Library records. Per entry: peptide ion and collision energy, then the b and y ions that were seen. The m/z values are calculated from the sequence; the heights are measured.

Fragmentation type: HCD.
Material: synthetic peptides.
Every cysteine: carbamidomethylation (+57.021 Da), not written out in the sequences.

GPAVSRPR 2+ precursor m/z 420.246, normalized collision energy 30
155.081 65 b2
175.119 35 y1
226.119 100 b3
272.172 44 y2
307.690 24 y5++
325.187 14 b4
343.209 15 y6++
391.735 78 y7++
428.273 11 y3
515.305 59 y4
568.320 18 b6
614.373 51 y5
665.373 12 b7
685.410 49 y6

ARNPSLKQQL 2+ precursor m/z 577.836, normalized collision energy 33
132.102 5 y1
228.146 7 b2
260.160 13 y2
342.188 17 b3
384.230 3 b7++
388.219 6 y3
448.259 40 b8++
512.288 28 b9++
516.314 9 y4
526.273 15 b5
639.357 76 b6
767.452 100 b7
813.483 4 y7
895.511 44 b8

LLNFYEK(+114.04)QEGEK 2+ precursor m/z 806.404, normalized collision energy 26
147.113 9 y1
227.175 27 b2
276.155 4 y2
333.177 25 y3
341.218 40 b3
462.219 12 y4
488.287 15 b4
562.765 6 y8++
590.278 20 y5
636.299 20 y9++
651.350 6 b5
693.320 100 y10++
749.862 37 y11++
780.393 5 b6
832.416 32 y6
961.458 55 y7
1022.531 10 b7
1124.522 97 y8
1271.590 53 y9
1279.632 5 b9
1385.633 49 y10
1465.696 5 b11

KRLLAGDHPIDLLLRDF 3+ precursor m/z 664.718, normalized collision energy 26
166.086 1 y1
446.262 12 b8++
494.788 3 b9++
550.298 2 y4
551.330 18 b10++
608.844 4 b11++
619.848 3 y10++
663.382 2 y5
665.385 100 b12++
721.928 2 b13++
754.457 3 b7
776.466 3 y6
891.493 14 y7
1004.578 2 y8
1101.630 6 y9

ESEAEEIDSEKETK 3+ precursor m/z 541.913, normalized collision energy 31
147.113 14 y1
217.082 12 b2
248.160 28 y2
361.190 11 y6++
377.203 7 y3
418.703 25 y7++
475.245 35 y8++
505.298 10 y4
539.767 59 y9++
546.204 2 b5
604.288 71 y10++
634.341 7 y5
639.807 100 y11++
704.328 23 y12++
721.373 27 y6
747.844 10 y13++
836.400 58 y7
949.484 28 y8
1078.526 14 y9

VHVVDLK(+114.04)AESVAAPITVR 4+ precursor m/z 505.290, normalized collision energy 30
175.119 8 y1
237.135 29 b2
274.187 5 y2
293.190 100 y5++
328.708 5 y6++
336.203 20 b3
375.235 58 y3
435.271 7 b4
453.264 2 b7++
488.319 36 y4
488.782 3 b8++
550.298 12 b5
553.304 4 b9++
585.372 100 y5
596.820 12 b10++
615.347 2 b17+++
646.354 10 b11++
656.409 12 y6
663.382 16 b6
681.872 11 b12++
717.391 6 b13++
727.446 10 y7
905.520 4 b7
913.547 1 y9
976.557 4 b8
1105.600 2 b9

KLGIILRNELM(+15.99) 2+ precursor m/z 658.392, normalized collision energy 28
166.053 62 y1
242.186 33 b2
279.137 24 y2
299.208 8 b3
412.292 24 b4
454.806 2 b8++
519.327 25 b9++
522.223 3 y4
525.376 17 b5
575.869 67 b10++
594.344 6 y10++
638.460 8 b6
678.324 21 y5
791.408 43 y6
794.561 5 b7
904.492 67 y7
908.604 3 b8
1017.576 10 y8
1037.647 13 b9
1074.598 100 y9
1150.731 17 b10
1187.682 41 y10

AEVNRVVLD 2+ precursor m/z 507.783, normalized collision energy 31
134.045 14 y1
201.087 51 b2
247.129 57 y2
285.653 10 b5++
300.155 4 b3
335.188 21 b6++
346.197 1 y3
384.722 5 b7++
570.299 21 b5
601.367 3 y5
669.368 52 b6
715.410 30 y6
768.436 100 b7
814.478 68 y7
881.520 12 b8
943.521 4 y8